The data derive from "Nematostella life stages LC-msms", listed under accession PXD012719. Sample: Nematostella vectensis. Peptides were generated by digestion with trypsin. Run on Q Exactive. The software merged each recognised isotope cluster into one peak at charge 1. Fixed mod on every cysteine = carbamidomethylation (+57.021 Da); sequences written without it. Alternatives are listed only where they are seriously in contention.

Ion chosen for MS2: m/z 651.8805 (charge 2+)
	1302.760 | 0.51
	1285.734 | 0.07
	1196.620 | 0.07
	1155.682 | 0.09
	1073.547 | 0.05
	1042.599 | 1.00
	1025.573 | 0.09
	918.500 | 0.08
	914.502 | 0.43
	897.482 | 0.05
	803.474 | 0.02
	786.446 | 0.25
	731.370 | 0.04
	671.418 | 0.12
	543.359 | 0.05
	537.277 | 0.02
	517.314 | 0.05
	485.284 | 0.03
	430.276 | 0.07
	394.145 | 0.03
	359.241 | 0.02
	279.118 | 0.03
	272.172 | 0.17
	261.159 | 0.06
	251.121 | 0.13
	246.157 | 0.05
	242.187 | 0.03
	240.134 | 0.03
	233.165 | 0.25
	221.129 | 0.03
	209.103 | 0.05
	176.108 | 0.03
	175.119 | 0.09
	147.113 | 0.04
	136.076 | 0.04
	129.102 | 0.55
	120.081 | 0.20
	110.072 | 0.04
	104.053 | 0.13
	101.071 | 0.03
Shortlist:
  FIKQDQIAIAR, 99%
Modifications: none
Molecular formula: C59H99N17O16
Explained intensity: 67%
Cleavages seen: 10 of 10
Observed mass: 1301.746 Da
Explained peaks: 1042.599 = y9 | 1302.760 = precursor | 914.502 = y8 | 233.165 = a2 | 786.446 = y7 | 120.081 = Imm-F | 671.418 = y6 | 1025.573 = y9-NH3 | 1155.682 = y10 | 175.119 = y1 | 430.276 = y4 | 261.159 = b2 | 897.482 = y8-NH3 | 517.314 = b4 | 246.157 = y2 | 543.359 = y5 | 101.071 = Imm-Q | 242.187 = int IK | 359.241 = y3